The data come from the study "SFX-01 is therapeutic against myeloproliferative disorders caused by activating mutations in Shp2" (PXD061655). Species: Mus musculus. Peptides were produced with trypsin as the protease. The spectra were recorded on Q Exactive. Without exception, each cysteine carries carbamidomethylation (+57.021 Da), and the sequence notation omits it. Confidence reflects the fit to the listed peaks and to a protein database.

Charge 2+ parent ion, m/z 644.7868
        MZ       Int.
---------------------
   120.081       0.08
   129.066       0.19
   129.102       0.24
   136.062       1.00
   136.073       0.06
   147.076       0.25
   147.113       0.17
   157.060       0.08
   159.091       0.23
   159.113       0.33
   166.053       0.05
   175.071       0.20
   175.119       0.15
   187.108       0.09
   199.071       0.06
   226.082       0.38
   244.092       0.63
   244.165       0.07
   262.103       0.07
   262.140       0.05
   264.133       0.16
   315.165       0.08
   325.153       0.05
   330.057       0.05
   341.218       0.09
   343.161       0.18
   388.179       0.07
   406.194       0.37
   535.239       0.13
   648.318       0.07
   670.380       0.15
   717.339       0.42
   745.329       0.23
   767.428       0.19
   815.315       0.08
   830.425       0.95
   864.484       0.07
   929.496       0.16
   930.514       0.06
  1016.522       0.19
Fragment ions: [(147.113, "y1 +K"), (262.140, "y2 +D"), (406.194, "y4 +GS"), (535.239, "y5 +E"), (648.318, "y6 +L"), (815.315, "y7 +S(+79.97)"), (175.071, "b2 +SS"), (262.103, "b3 +S"), (129.102, "y1-H2O"), (388.179, "y4-H2O"), (717.339, "y7-H3PO4"), (830.425, "y8-H3PO4"), (929.496, "y9-H3PO4"), (1016.522, "y10-H3PO4"), (157.060, "b2-H2O"), (244.092, "b3-H2O"), (343.161, "b4-H2O"), (147.076, "a2"), (159.113, "internal SV-CO"), (187.108, "internal SV")]
Top candidate: SSSVLS(+79.97)LEGSDK 99%
Modified residues: phosphorylation on S6
Calculated mass: 1287.5595 Da
Mass error: -0.4 ppm
Matched intensity: 58%
Bonds covered: 8 of 11
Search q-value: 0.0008
Protein: Pleckstrin homology domain-containing family G member 3 (Plekhg3, Q4VAC9)
Location: 757-768
Protein's organism: Mus musculus
Precursor neutral mass: 1287.559 Da